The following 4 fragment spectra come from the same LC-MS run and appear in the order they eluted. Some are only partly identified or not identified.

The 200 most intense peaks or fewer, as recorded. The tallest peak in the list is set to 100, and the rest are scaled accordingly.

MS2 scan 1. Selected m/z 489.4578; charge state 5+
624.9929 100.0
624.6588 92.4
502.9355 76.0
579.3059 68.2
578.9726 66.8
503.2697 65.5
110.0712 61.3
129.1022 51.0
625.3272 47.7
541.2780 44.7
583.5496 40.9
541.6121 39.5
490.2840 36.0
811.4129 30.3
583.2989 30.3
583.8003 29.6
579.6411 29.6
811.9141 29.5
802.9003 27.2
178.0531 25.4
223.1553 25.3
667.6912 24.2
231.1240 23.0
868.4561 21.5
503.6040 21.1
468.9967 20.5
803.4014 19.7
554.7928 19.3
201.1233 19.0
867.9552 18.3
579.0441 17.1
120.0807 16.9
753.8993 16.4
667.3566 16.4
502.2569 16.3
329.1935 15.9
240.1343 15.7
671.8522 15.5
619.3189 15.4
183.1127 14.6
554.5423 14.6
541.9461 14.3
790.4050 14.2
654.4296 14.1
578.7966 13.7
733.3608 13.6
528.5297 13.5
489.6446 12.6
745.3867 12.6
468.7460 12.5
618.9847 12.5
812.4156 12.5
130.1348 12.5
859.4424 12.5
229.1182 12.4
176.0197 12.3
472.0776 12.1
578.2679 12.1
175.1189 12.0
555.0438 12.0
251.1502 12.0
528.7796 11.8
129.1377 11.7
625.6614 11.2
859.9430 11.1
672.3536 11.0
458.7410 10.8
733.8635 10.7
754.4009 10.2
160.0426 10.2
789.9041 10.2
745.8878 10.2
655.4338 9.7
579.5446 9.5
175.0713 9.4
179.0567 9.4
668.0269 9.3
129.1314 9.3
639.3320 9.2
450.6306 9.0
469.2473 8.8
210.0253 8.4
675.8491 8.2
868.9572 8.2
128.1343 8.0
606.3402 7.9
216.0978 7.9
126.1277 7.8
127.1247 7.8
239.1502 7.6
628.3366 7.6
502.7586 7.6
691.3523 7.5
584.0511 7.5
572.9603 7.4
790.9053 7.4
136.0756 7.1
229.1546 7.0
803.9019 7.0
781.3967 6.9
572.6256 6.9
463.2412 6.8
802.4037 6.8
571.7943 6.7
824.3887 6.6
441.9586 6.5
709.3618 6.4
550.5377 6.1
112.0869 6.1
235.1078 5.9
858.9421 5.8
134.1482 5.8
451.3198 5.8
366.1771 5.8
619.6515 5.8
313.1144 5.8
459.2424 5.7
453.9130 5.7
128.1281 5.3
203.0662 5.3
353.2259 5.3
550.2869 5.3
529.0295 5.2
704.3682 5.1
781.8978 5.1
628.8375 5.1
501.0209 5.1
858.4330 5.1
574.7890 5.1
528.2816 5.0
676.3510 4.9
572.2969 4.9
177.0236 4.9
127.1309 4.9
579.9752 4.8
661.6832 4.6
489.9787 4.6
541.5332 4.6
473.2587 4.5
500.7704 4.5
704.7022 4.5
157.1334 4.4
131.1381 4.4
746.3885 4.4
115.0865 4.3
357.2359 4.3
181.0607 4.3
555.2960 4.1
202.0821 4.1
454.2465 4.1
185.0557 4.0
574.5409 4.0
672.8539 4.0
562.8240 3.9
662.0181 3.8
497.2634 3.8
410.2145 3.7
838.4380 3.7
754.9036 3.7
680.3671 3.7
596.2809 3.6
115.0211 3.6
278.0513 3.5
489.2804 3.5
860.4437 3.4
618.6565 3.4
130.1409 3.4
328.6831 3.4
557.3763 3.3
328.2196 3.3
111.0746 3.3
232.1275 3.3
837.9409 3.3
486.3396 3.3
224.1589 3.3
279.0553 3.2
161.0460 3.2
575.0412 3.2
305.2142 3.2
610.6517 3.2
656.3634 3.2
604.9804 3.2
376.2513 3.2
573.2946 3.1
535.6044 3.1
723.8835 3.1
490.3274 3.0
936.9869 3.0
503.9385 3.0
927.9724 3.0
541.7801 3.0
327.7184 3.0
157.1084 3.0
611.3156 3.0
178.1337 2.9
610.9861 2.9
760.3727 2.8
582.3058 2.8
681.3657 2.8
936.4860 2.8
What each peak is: 110.0712 imm. H | 111.0746 imm. H isotope | 112.0869 imm. R-NH3 | 120.0807 imm. F | 136.0756 imm. Y | 157.1084 y1-H2O+ | 175.0713 internal DS-CO | 175.1189 y1+ | 185.0557 internal DS-H2O | 201.1233 a2+ | 203.0662 internal DS | 216.0978 internal SQ | 223.1553 internal HI-CO | 224.1589 internal HI-CO isotope | 229.1182 b2+ | 235.1078 internal FS | 251.1502 internal HI | 328.6831 y7++ | 329.1935 y3+ | 366.1771 internal HID | 410.2145 y8++ | 453.9130 y13+++ | 454.2465 y13+++ isotope | 458.7410 y9++ | 459.2424 y9++ isotope | 502.2569 y10++ | 502.7586 y10++ isotope | 502.9355 y14+++ | 503.2697 y14+++ isotope | 503.6040 y14+++ 2nd isotope | 503.9385 y14+++ 3rd isotope | 541.2780 y15+++ | 541.6121 y15+++ isotope | 541.9461 y15+++ 2nd isotope | 571.7943 y11-NH3++ | 572.2969 y11-NH3++ isotope | 578.9726 y16+++ | 579.3059 y16+++ isotope | 579.6411 y16+++ 2nd isotope | 579.9752 y16+++ 3rd isotope | 582.3058 y6-NH3+ | 624.6588 y17+++ | 624.9929 y17+++ isotope | 625.3272 y17+++ 2nd isotope | 625.6614 y17+++ 3rd isotope | 628.3366 y12-NH3++ | 628.8375 y12-NH3++ isotope | 639.3320 y7-NH3+ | 656.3634 y7+ | 667.3566 y18+++ | 667.6912 y18+++ isotope | 668.0269 y18+++ 2nd isotope | 671.8522 y13-NH3++ | 672.3536 y13-NH3++ isotope | 672.8539 y13-NH3++ 2nd isotope | 680.3671 y13++ | 681.3657 a6+ | 691.3523 b6-H2O+ | 709.3618 b6+ | 745.3867 y14-NH3++ | 745.8878 y14-NH3++ isotope | 746.3885 y14-NH3++ 2nd isotope | 753.8993 y14++ | 754.4009 y14++ isotope | 754.9036 y14++ 2nd isotope | 802.9003 y15-NH3++ | 803.4014 y15-NH3++ isotope | 803.9019 y15-NH3++ 2nd isotope | 811.4129 y15++ | 811.9141 y15++ isotope | 812.4156 y15++ 2nd isotope | 859.4424 y16-NH3++ | 859.9430 y16-NH3++ isotope | 860.4437 y16-NH3++ 2nd isotope | 867.9552 y16++ | 868.4561 y16++ isotope | 868.9572 y16++ 2nd isotope | 927.9724 y17-NH3++ | 936.4860 y17++ | 936.9869 y17++ isotope
Likeliest peptide: LDSQKHIDFSLRSPYGGGRPGR (very strong)
Precursor error: +0.4 ppm
Species: Mus musculus
Observed mass: 2442.253 Da

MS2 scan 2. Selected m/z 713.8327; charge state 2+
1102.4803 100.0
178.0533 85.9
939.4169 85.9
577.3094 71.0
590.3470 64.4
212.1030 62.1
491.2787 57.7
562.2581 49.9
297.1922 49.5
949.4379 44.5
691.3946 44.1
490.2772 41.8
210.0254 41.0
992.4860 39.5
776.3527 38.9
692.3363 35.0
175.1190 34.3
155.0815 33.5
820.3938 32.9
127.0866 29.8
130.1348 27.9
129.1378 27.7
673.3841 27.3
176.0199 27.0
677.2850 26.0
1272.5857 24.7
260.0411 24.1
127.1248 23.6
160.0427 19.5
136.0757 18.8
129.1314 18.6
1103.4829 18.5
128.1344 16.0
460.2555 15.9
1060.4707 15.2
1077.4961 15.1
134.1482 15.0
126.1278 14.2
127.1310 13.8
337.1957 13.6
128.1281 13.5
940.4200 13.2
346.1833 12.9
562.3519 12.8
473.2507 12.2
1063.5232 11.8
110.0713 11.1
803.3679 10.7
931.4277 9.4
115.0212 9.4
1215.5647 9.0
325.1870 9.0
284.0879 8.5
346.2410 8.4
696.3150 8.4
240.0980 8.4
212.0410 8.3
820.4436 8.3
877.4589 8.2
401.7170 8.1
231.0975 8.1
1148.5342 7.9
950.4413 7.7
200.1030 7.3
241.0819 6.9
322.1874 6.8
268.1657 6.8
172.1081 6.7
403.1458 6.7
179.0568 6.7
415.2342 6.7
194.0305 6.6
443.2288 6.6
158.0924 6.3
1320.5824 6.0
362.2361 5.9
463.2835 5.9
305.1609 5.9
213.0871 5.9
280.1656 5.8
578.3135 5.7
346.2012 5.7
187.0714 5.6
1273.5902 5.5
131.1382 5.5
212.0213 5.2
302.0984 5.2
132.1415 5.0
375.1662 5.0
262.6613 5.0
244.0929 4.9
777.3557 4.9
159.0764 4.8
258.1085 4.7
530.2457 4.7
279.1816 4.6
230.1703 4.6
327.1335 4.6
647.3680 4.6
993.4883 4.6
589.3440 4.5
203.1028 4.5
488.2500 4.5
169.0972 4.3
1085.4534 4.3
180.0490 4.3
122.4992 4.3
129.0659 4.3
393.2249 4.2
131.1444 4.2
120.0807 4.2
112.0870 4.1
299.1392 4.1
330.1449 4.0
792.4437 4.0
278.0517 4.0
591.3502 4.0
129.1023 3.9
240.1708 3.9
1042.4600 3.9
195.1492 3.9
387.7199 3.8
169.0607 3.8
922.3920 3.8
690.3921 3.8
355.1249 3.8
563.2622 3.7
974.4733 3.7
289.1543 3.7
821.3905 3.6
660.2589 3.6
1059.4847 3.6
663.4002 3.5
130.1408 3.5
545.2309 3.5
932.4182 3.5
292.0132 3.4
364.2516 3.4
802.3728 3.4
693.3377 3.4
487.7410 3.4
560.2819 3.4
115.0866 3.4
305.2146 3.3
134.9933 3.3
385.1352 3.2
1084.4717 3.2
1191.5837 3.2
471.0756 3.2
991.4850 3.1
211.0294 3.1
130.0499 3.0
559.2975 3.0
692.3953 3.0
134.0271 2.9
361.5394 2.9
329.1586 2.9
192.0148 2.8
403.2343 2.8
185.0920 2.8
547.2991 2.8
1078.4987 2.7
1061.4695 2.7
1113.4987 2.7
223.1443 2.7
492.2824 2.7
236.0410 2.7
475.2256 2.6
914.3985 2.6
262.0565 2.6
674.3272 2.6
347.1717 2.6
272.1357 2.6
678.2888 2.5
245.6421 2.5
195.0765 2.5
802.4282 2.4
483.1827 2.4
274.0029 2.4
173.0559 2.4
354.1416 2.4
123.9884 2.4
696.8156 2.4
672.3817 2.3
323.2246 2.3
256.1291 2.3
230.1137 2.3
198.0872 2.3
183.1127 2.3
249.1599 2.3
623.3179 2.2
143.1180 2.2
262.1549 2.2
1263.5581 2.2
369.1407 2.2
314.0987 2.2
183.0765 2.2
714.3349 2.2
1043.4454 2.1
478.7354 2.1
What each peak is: 112.0870 imm. R-NH3 | 127.0866 a2+ | 136.0757 imm. Y | 155.0815 b2+ | 158.0924 y1-NH3+ | 175.1190 y1+ | 212.1030 b3+ | 268.1657 internal PGL | 272.1357 y2-NH3+ | 297.1922 a4+ | 325.1870 b4+ | 329.1586 y3-NH3+ | 330.1449 y6-H2O++ | 346.1833 y3+ | 460.2555 a5+ | 475.2256 y4+ | 488.2500 b5+ | 545.2309 y5-NH3+ | 562.2581 y5+ | 563.2622 y5+ isotope | 660.2589 y6-NH3+ | 677.2850 y6+ | 678.2888 y6+ isotope | 776.3527 y7+ | 777.3557 y7+ isotope | 922.3920 y8-NH3+ | 939.4169 y8+ | 940.4200 y8+ isotope | 1084.4717 y9-H2O+ | 1085.4534 y9-NH3+ | 1102.4803 y9+ | 1103.4829 y9+ isotope | 1215.5647 y10+ | 1272.5857 y11+ | 1273.5902 y11+ isotope
Likeliest peptide: GPGLYYVDSEGNR (very strong)
Precursor error: -1.1 ppm
Species: Mus musculus
Observed mass: 1425.651 Da

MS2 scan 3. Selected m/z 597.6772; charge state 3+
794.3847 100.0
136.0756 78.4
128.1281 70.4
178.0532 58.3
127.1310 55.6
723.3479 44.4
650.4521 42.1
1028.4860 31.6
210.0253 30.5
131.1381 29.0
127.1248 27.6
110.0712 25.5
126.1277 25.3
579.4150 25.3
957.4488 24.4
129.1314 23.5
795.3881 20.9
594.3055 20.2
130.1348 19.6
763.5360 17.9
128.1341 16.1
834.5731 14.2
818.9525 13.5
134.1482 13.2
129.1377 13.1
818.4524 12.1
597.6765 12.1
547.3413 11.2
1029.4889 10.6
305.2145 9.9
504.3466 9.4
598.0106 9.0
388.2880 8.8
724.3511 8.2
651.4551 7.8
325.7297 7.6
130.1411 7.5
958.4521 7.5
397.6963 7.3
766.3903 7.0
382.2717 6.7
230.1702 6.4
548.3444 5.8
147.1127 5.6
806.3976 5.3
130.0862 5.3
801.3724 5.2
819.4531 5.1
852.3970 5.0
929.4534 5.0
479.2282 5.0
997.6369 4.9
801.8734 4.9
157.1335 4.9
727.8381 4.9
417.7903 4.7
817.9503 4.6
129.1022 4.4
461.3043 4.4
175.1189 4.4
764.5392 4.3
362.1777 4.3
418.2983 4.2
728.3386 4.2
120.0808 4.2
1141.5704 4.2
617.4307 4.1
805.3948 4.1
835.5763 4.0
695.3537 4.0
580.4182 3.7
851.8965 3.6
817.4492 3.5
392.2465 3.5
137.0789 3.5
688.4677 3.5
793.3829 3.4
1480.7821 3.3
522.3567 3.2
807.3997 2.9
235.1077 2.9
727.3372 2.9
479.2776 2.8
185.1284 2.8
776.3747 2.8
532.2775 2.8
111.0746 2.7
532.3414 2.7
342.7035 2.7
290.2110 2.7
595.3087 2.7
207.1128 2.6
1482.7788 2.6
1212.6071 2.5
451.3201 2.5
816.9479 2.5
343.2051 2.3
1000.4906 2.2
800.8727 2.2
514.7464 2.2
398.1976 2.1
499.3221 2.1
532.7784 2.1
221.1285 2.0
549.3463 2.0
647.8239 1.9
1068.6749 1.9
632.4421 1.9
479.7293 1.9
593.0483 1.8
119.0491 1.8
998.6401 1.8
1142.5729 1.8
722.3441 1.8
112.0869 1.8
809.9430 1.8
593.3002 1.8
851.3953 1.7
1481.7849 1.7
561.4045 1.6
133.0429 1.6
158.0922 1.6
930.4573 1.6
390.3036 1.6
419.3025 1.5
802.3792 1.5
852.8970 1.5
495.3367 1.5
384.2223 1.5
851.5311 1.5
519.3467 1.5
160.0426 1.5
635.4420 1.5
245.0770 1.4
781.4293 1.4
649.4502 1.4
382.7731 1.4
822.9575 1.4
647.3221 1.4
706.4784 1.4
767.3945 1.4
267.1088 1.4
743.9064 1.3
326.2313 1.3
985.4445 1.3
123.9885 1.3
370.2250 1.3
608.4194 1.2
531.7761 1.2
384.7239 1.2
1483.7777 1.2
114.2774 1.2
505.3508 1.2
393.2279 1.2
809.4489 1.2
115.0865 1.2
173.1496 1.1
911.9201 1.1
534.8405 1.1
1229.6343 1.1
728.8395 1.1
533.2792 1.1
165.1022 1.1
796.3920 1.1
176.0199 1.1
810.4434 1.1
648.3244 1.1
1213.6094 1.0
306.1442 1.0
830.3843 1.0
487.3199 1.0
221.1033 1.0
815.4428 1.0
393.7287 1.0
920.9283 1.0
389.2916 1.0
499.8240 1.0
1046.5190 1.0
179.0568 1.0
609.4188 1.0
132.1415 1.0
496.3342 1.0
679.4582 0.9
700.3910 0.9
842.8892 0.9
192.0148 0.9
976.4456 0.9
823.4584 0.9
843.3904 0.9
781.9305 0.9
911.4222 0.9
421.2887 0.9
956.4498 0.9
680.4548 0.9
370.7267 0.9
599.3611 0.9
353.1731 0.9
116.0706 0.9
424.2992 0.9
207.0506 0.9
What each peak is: none made
Likeliest peptide: none found
Observed mass: 1790.010 Da

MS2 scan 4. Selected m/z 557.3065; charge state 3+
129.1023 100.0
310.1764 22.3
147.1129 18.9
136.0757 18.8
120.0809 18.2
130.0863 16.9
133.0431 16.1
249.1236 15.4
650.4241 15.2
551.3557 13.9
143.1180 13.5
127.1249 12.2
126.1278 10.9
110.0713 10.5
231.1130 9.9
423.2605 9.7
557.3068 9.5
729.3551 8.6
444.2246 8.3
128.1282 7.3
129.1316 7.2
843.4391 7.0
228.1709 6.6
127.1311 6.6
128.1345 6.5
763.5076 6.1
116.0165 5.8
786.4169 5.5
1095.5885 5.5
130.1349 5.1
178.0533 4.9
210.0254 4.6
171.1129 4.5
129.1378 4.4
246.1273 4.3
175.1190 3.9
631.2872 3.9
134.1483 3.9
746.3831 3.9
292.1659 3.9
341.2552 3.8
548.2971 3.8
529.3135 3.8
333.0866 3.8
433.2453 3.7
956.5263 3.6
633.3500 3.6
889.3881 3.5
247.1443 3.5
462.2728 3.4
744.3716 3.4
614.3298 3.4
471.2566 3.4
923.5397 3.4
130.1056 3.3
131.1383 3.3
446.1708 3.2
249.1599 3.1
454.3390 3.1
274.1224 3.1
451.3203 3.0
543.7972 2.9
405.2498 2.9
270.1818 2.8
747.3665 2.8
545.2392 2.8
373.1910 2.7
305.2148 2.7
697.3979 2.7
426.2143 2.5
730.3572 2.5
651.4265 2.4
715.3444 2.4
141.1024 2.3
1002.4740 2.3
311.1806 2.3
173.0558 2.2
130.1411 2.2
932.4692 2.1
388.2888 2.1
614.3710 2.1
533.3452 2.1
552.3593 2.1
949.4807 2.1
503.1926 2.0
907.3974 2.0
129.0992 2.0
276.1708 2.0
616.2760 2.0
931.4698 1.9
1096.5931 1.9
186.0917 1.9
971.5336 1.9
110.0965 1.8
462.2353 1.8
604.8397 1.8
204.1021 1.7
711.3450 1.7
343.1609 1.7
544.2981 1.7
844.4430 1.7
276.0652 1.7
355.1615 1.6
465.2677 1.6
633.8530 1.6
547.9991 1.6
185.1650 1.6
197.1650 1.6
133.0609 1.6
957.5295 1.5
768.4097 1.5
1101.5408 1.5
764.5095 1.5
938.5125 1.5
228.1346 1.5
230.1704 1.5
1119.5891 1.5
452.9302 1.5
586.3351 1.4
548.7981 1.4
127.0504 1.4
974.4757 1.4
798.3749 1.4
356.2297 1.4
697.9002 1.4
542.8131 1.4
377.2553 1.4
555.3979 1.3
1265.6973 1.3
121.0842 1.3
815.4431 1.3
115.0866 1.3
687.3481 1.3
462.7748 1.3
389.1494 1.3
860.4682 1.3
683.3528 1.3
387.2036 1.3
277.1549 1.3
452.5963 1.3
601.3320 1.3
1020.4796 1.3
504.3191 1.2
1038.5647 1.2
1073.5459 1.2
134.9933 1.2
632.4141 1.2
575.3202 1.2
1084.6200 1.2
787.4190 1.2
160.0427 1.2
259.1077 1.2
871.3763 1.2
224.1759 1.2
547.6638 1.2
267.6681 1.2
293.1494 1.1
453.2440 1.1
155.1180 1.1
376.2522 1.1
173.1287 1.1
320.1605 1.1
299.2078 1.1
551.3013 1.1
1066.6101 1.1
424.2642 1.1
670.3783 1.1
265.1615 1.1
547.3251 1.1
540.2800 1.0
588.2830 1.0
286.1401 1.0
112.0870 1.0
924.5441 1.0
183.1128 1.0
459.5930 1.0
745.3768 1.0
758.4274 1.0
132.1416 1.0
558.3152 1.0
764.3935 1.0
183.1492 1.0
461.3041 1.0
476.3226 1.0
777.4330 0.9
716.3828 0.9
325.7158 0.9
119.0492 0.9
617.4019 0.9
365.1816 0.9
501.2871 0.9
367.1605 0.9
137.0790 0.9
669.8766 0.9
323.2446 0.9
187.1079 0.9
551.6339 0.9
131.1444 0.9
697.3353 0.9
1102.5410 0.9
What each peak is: 120.0809 imm. F | 121.0842 imm. F isotope | 129.1023 y1-H2O+ | 130.0863 y1-NH3+ | 133.0431 imm. C(cam) | 136.0757 imm. Y | 137.0790 imm. Y isotope | 147.1129 y1+ | 228.1346 internal GLG | 249.1236 a2+ | 259.1077 b2-H2O+ | 267.6681 y4-NH3++ | 286.1401 internal LGD | 292.1659 y2-H2O+ | 293.1494 y2-NH3+ | 299.2078 internal KGL | 310.1764 y2+ | 311.1806 y2+ isotope | 325.7158 y5++ | 333.0866 internal GDC[+57.0215] | 341.2552 internal LVK | 343.1609 internal GLGD | 356.2297 internal KGLG | 365.1816 b7-H2O++ | 373.1910 internal C[+57.0215]LV | 387.2036 b3-H2O+ | 389.1494 internal DC[+57.0215]L | 405.2498 y3-H2O+ | 423.2605 y3+ | 424.2642 y3+ isotope | 444.2246 b4-H2O+ | 446.1708 internal LGDC[+57.0215] | 454.3390 internal LVKI | 462.2353 b4+ | 462.2728 y7++ | 462.7748 y7++ isotope | 465.2677 y12+++ | 501.2871 internal C[+57.0215]LVK | 504.3191 internal VKIY | 533.3452 y4-H2O+ | 547.3251 a5+ | 548.2971 y9++ | 548.7981 y9++ isotope | 551.3013 precursor-H2O+++ | 551.3557 y4+ | 551.6339 precursor-H2O+++ isotope | 552.3593 y4+ isotope | 557.3068 precursor+++ | 575.3202 b5+ | 604.8397 y10++ | 614.3298 b6-H2O+ | 633.3500 y11++ | 633.8530 y11++ isotope | 650.4241 y5+ | 651.4265 y5+ isotope | 697.3979 y12++ | 697.9002 y12++ isotope | 729.3551 b7-H2O+ | 730.3572 b7-H2O+ isotope | 747.3665 b7+ | 763.5076 y6+ | 764.5095 y6+ isotope | 889.3881 b8-H2O+ | 907.3974 b8+ | 923.5397 y7+ | 924.5441 y7+ isotope | 1002.4740 b9-H2O+ | 1020.4796 b9+ | 1038.5647 y8+ | 1095.5885 y9+ | 1096.5931 y9+ isotope | 1101.5408 b10-H2O+ | 1102.5410 b10-H2O+ isotope | 1265.6973 y11+
Likeliest peptide: EFKGLGDC[+57.0215]LVKIYK (very strong)
Precursor error: +4.0 ppm
Species: Mus musculus
Observed mass: 1668.898 Da

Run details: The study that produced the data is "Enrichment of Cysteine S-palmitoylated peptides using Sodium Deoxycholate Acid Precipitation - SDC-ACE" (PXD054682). Species listed for the study: Acyrthosiphon pisum and Mus musculus. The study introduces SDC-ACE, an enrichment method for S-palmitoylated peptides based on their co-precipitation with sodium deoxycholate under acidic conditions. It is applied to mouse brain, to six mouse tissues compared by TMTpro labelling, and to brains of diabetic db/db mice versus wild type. Sample details: material: tissue membrane protein fraction (pooled TMT mix of six tissues); tmt channels: kidney, heart, brain, liver, brown adipose tissue, white adipose tissue (2 replicates each), tissue mixture; extract: SDC-ACE enriched de-palmitoylated peptides; method: TMTpro labelling, high pH RP fractionation, Orbitrap Exploris 480, HCD; fraction: high pH fraction 03. Proteolysis: trypsin. Fragmentation by HCD.